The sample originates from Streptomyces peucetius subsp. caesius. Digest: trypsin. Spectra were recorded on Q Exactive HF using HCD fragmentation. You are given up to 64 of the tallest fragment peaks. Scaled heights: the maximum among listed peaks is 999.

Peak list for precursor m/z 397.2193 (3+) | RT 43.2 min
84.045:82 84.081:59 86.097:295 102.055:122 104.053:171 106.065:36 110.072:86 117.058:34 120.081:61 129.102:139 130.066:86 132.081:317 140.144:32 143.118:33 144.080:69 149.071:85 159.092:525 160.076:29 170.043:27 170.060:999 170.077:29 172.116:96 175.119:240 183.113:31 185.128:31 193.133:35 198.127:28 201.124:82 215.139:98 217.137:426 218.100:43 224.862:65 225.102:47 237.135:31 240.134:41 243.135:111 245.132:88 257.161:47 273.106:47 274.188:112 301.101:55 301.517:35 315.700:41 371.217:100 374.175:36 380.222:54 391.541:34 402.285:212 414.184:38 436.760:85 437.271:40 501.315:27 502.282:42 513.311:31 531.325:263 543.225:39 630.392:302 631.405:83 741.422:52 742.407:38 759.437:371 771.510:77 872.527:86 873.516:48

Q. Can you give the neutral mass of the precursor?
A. 1188.636 Da, where the mass equals 3 times (m/z − 1.00728).

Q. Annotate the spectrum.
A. 175.119 y1, 274.188 y2, 402.285 y3, 531.325 y4, 630.392 y5, 315.700 y5(2+), 759.437 y6, 380.222 y6(2+), 872.527 y7, 436.760 y7(2+), 502.282 y8(2+), 257.161 y2-NH3, 193.133 y3-NH3(2+), 513.311 y4-H2O, 741.422 y6-H2O, 742.407 y6-NH3, 371.217 y6-H2O(2+), 391.541 precursor-NH3(3+), 215.139 int(LE-CO), 217.137 int(ML-CO), 243.135 int(LE), 245.132 int(ML), 374.175 int(MLE), 84.045 immonium E-H2O, 84.081 immonium K-NH3, 86.097 immonium L/I, 102.055 immonium E, 104.053 immonium M, 159.092 immonium W

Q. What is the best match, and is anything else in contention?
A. WMLEVEKVR
ID confidence: very high, 99%